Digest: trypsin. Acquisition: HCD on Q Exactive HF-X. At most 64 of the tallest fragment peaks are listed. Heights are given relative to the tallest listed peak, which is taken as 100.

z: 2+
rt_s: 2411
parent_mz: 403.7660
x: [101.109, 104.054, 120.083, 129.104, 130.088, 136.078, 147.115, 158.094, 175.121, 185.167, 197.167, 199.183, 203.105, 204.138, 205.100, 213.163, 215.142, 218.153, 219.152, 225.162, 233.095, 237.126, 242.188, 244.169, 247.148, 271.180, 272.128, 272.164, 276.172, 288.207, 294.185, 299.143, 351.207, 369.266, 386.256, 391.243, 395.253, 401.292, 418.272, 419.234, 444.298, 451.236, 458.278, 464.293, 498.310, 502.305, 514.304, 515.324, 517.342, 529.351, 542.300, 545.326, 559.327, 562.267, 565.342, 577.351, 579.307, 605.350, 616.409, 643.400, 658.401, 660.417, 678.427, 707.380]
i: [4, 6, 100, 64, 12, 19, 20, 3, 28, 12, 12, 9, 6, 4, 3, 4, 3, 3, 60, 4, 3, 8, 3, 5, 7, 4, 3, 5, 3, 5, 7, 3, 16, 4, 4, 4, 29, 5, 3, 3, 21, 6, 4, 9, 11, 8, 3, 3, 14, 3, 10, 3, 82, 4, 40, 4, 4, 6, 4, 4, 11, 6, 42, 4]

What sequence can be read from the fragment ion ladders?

The neutral mass of the precursor (m/z 403.7660, 2+) is 805.517 Da.

Here is the y series, read from the C-terminus and starting from water plus a proton (19.018):
y1 147.115: +128.097 = K
y2 294.185: +147.070 = F
y3 351.207: +57.022 = G
y4 464.293: +113.086 = L/I
y5 565.342: +101.049 = T
y6 678.427: +113.085 = L/I
Mass difference, last y ion to MH+: 128.10 = K

b ladder from the N-terminus, baseline proton = 1.007:
b2 242.188: +241.181 = a gap that may be K + L/I (this step gives no order)
b? 660.417: +418.229 = residues left unassigned
MH+ - H2O - last b ion: 128.10 = K

KLTLGFK matches; calculated mass 805.506 Da. The masses do not tell L from I, so that choice is not read from the ladders.

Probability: 99%
Peak labels: 101.11: a1, 120.08: imm F, 129.10: y1-H2O, 130.09: y1-NH3, 147.12: y1, 225.16: b2-NH3, 242.19: b2, 272.16: int. TLG, 276.17: y2-H2O, 294.19: y2, 351.21: y3, 395.25: precursor-NH3++, 419.23: int. TLGF, 464.29: y4, 565.34: y5, 660.42: b6, 678.43: y6